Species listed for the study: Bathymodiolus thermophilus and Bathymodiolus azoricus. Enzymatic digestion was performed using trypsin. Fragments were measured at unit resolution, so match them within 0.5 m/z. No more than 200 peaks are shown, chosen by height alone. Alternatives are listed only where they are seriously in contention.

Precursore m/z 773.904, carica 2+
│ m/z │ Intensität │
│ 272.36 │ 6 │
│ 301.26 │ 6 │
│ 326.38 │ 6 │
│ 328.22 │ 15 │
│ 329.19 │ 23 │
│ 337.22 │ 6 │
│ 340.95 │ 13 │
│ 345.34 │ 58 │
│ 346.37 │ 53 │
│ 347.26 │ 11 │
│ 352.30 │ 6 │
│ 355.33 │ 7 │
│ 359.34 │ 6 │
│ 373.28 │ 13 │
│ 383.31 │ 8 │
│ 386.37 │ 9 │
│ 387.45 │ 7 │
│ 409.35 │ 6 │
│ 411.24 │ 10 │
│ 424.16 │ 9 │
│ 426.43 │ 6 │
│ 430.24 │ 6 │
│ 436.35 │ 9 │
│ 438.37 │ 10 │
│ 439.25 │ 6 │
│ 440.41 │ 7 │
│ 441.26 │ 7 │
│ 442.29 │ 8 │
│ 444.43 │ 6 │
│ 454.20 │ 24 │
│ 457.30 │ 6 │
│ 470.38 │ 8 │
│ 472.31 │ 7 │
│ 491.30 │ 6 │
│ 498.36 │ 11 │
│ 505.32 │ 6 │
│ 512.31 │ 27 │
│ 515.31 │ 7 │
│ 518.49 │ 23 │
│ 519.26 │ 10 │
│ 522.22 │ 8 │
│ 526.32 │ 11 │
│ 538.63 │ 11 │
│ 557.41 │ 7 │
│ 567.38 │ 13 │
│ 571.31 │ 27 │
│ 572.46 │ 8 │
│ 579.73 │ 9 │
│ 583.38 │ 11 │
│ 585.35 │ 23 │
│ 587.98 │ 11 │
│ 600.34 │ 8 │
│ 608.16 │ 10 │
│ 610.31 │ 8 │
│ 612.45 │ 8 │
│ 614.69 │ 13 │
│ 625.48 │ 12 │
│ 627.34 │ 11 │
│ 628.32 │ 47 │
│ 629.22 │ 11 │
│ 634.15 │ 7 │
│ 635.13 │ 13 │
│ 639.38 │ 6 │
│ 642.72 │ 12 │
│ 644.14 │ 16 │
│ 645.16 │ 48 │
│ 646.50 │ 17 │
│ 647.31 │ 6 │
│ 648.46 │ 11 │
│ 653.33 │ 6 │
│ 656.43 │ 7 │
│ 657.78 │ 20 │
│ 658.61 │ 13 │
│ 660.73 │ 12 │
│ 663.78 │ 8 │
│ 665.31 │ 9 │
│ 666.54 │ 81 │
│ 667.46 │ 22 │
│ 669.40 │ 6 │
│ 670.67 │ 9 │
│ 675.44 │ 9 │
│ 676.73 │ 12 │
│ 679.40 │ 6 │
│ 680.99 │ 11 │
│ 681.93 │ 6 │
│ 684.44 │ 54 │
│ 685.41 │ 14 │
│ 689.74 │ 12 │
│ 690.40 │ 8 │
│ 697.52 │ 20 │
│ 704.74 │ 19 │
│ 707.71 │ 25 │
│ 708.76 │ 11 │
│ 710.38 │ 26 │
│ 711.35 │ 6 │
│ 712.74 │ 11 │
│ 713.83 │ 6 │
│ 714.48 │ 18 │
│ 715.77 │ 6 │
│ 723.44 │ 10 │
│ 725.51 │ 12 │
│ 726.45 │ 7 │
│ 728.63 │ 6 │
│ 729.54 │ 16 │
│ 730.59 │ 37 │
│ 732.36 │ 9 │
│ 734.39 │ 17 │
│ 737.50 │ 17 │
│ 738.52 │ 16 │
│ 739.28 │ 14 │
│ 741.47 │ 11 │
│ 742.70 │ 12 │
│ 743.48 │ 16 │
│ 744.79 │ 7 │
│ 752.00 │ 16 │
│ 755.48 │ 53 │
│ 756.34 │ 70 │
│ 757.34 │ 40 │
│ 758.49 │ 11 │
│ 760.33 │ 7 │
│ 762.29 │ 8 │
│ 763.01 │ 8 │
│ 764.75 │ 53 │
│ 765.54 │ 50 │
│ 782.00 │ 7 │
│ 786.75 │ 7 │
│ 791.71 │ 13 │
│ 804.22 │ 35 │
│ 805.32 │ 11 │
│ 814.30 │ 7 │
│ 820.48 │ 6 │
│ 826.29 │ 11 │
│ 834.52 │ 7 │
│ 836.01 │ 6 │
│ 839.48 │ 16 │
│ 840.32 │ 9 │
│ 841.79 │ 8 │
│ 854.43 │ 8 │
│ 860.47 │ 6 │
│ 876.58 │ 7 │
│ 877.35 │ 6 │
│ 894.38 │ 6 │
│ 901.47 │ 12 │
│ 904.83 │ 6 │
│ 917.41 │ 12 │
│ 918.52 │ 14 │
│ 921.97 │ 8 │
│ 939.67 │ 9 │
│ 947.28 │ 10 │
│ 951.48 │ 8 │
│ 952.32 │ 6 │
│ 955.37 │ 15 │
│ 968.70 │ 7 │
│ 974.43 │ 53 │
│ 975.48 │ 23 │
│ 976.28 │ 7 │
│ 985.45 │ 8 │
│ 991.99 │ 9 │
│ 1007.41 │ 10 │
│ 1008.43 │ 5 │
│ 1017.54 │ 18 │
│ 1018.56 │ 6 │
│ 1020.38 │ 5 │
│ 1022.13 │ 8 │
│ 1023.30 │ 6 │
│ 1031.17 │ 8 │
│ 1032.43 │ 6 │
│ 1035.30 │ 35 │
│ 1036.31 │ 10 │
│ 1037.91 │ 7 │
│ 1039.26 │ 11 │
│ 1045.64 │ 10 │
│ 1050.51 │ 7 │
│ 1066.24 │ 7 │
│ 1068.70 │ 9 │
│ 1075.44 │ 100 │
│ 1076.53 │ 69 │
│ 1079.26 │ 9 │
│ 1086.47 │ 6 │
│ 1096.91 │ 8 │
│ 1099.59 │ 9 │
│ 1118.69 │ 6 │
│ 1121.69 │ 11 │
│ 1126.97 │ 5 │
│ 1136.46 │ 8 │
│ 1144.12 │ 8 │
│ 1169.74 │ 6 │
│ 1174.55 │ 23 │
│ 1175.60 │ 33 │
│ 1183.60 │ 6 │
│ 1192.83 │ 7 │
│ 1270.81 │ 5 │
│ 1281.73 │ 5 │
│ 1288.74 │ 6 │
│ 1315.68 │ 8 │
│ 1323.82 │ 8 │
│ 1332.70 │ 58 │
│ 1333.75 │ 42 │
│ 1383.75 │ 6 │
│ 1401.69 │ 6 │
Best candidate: TIGTVTGLEYTYTK 99%
Monoisotopic mass: 1545.7926 Da
Explained intensity: 24%
Backbone bonds with an ion: 10 of 13
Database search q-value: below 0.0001
Observed mass: 1545.793 Da
Residues the ladder does not order: G3-T4, Y12-K14
Peak assignments: 373.28 -> b4 | 411.24 -> y3 | 454.20 -> b5-H2O | 472.31 -> b5 | 512.31 -> y4 | 587.98 -> y10^2 | 675.44 -> y5 | 723.44 -> y13^2 | 743.48 -> b8 | 764.75 -> prec-H2O^2 | 804.22 -> y6 | 805.32 -> y6+i | 854.43 -> b9-H2O | 917.41 -> y7 | 974.43 -> y8 | 975.48 -> y8+i | 1017.54 -> b10-H2O | 1018.56 -> b10-H2O+i | 1035.30 -> b10 | 1036.31 -> b10+i | 1075.44 -> y9 | 1076.53 -> y9+i | 1136.46 -> b11 | 1174.55 -> y10 | 1332.70 -> y12 | 1333.75 -> y12+i